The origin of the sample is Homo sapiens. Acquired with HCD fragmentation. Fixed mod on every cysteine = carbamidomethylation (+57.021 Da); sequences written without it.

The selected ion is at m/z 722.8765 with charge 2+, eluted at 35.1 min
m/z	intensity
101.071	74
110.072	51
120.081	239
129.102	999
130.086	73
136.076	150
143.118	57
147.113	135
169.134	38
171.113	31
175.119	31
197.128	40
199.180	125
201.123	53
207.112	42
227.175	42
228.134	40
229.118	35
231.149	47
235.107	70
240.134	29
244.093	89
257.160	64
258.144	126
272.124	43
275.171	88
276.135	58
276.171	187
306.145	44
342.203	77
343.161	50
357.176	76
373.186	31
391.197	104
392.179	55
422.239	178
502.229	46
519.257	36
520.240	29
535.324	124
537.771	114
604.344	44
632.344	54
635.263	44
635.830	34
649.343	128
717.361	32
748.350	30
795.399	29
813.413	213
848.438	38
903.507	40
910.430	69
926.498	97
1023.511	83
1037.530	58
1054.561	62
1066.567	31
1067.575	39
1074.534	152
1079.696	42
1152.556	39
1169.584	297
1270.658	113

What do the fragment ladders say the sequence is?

The precursor ion (m/z 722.8765, charge 2+) has a neutral mass of 1443.738 Da.

Take water plus a proton (19.018) as the start and read the y series from the C-terminus:
y1 147.113: +128.095 = K
y2 275.171: +128.058 = Q
y3 422.239: +147.068 = F
y4 535.324: +113.085 = L/I
y6 813.413: +278.089 = a gap (could be D + Y, or F + M, or M + M(+15.99), in either order)
y7 926.498: +113.085 = L/I
y8 1054.561: +128.063 = Q
y9 1169.584: +115.023 = D
Step from the final y ion to the whole peptide (MH+): 275.16 = a gap (could be F + K, in either order)

For the b series, read from the N-terminus and start from a proton (1.007):
b2 276.171: +275.164 = a gap (could be F + K, in either order)
b3 391.197: +115.026 = D
b4 519.257: +128.060 = Q
b5 632.344: +113.087 = L/I
b6 795.399: +163.055 = Y
b7 910.430: +115.031 = D
b8 1023.511: +113.081 = L/I
The gap from the last b ion to the whole peptide (MH+, less water) is 403.22, which corresponds to a gap that this step does not resolve

Reading, N- to C-terminus: [gap 275.164]DQLYDLFQK (unresolved stretches are given as masses). L = Leu or Ile.

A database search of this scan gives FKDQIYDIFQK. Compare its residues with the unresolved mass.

- FK: calculated 275.163, observed 275.164
Calculated mass 1443.740 Da; observed 1443.738 Da.

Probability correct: 99%
Peak labels:
  129.102 y1-H2O
  1169.584 y9
  120.081 F immonium
  813.413 y6
  276.171 b2
  422.239 y3
  136.076 Y immonium
  147.113 y1
  649.343 y10++
  258.144 y2-NH3
  535.324 y4
  391.197 b3
  926.498 y7
  244.093 int. DQ
  275.171 y2
  1023.511 b8
  357.176 int. DQI
  101.071 Q immonium
  130.086 y1-NH3
  910.430 b7
  257.160 y2-H2O
  1054.561 y8
  1037.530 y8-NH3
  276.135 int. FQ
  392.179 int. IYD
  632.344 b5
  201.123 int. DI-CO
  502.229 b4-NH3
  604.344 a5
  519.257 b4
  229.118 int. DI
  373.186 b3-H2O
  795.399 b6
  520.240 int. DQIY